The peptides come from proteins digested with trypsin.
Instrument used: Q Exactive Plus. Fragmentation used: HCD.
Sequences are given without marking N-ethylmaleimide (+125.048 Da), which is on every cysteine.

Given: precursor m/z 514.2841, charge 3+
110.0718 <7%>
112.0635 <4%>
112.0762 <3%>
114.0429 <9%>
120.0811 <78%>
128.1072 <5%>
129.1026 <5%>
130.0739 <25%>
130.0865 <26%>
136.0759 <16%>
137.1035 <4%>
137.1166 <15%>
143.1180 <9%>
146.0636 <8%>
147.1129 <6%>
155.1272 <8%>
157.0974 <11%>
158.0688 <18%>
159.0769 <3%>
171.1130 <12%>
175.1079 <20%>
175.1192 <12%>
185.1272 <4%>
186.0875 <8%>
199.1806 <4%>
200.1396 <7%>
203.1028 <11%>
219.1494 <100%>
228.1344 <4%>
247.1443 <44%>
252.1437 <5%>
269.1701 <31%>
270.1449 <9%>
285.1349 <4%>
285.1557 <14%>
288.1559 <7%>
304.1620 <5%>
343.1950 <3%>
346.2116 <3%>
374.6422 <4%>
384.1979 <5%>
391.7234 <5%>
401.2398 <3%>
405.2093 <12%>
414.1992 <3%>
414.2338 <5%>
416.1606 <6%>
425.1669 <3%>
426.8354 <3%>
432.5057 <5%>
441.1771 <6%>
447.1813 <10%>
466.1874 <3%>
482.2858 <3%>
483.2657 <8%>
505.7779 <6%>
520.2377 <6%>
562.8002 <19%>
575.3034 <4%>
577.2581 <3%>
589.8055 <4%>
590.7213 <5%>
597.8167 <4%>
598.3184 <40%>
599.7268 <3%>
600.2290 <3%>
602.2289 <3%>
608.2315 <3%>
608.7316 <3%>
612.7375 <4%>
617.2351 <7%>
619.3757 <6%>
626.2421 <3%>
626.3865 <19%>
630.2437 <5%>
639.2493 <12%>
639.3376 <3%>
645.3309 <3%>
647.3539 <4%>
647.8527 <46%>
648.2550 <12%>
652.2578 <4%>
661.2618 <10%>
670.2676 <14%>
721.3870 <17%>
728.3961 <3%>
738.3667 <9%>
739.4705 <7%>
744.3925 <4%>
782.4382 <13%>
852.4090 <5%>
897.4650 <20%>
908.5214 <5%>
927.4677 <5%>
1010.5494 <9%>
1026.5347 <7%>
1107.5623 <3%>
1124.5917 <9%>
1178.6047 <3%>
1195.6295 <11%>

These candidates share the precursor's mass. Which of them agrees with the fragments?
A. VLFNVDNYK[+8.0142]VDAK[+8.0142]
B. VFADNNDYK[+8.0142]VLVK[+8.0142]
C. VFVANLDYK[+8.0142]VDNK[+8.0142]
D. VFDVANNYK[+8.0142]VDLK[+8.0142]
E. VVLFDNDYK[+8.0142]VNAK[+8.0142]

Option: C; peptide: VFVANLDYK[+8.0142]VDNK[+8.0142].

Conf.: 0.99
Assigned peaks: 155.1272 = y1, 269.1701 = y2, 384.1979 = y3, 483.2657 = y4, 619.3757 = y5, 782.4382 = y6, 391.7234 = y6++, 897.4650 = y7, 1010.5494 = y8, 505.7779 = y8++, 1124.5917 = y9, 562.8002 = y9++, 1195.6295 = y10, 598.3184 = y10++, 647.8527 = y11++, 721.3870 = y12++, 247.1443 = b2, 346.2116 = b3, 137.1166 = y1-H2O, 252.1437 = y2-NH3, 1107.5623 = y9-NH3, 1178.6047 = y10-NH3, 589.8055 = y10-NH3++, 639.3376 = y11-NH3++, 219.1494 = a2, 143.1180 = VA-CO internal, 171.1130 = VA internal, 186.0875 = AN internal, 200.1396 = NL-CO internal, 228.1344 = NL internal, 285.1557 = VAN internal, 414.1992 = ANLD internal, 120.0811 = Imm-F, 136.0759 = Imm-Y